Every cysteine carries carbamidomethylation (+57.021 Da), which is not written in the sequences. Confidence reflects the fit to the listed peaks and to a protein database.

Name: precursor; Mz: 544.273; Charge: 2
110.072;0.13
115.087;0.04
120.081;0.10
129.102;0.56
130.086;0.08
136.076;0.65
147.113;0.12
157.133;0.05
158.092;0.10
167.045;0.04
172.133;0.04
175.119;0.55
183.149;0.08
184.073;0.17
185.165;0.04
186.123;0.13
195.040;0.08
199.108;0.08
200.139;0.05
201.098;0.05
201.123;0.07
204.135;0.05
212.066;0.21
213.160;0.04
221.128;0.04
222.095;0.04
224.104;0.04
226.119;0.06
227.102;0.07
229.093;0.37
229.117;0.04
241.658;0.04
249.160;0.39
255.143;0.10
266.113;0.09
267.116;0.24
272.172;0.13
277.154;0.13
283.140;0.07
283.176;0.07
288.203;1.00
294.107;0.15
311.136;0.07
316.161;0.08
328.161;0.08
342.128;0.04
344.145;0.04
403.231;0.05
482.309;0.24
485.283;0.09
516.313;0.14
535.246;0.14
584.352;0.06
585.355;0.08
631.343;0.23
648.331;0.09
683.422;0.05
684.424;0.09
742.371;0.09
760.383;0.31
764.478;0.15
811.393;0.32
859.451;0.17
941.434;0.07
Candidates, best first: {"NNVEDLDIR": "firm"}
Mods: none | Formula: C44H74N14O18 | Calculated mass: 1086.5306 Da | Taxon: Spodoptera frugiperda
Labelled peaks:
110.072;0.13 <unassigned>
115.087;0.04 <unassigned>
120.081;0.10 <unassigned>
129.102;0.56 <unassigned>
130.086;0.08 <unassigned>
136.076;0.65 <unassigned>
147.113;0.12 <unassigned>
157.133;0.05 <unassigned>
158.092;0.10 <y1-NH3>
167.045;0.04 <unassigned>
172.133;0.04 <unassigned>
175.119;0.55 <y1>
183.149;0.08 <unassigned>
184.073;0.17 <unassigned>
185.165;0.04 <unassigned>
186.123;0.13 <unassigned>
195.040;0.08 <unassigned>
199.108;0.08 <unassigned>
200.139;0.05 <unassigned>
201.098;0.05 <a2>
201.123;0.07 <unassigned>
204.135;0.05 <unassigned>
212.066;0.21 <b2-NH3>
213.160;0.04 <unassigned>
221.128;0.04 <unassigned>
222.095;0.04 <unassigned>
224.104;0.04 <unassigned>
226.119;0.06 <unassigned>
227.102;0.07 <unassigned>
229.093;0.37 <b2>
229.117;0.04 <unassigned>
241.658;0.04 <unassigned>
249.160;0.39 <unassigned>
255.143;0.10 <unassigned>
266.113;0.09 <unassigned>
267.116;0.24 <unassigned>
272.172;0.13 <unassigned>
277.154;0.13 <unassigned>
283.140;0.07 <unassigned>
283.176;0.07 <unassigned>
288.203;1.00 <y2>
294.107;0.15 <unassigned>
311.136;0.07 <b3-NH3>
316.161;0.08 <unassigned>
328.161;0.08 <b3>
342.128;0.04 <unassigned>
344.145;0.04 <int. VED>
403.231;0.05 <y3>
482.309;0.24 <unassigned>
485.283;0.09 <unassigned>
516.313;0.14 <y4>
535.246;0.14 <unassigned>
584.352;0.06 <unassigned>
585.355;0.08 <unassigned>
631.343;0.23 <y5>
648.331;0.09 <unassigned>
683.422;0.05 <unassigned>
684.424;0.09 <unassigned>
742.371;0.09 <y6-H2O>
760.383;0.31 <y6>
764.478;0.15 <unassigned>
811.393;0.32 <unassigned>
859.451;0.17 <y7>
941.434;0.07 <unassigned>

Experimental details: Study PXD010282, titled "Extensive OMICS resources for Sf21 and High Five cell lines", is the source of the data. The study covers Spodoptera frugiperda and Trichoplusia ni. Conditions of this sample: strain: Sf21; material: cells; extract: tryptic peptides, high pH reversed-phase prefractionated; method: MaxQuant Andromeda peak list, HCD FTMS. The proteins were cleaved with trypsin. Peaks come from MaxQuant's processed lists, in which most multiply charged fragments are given as 1+.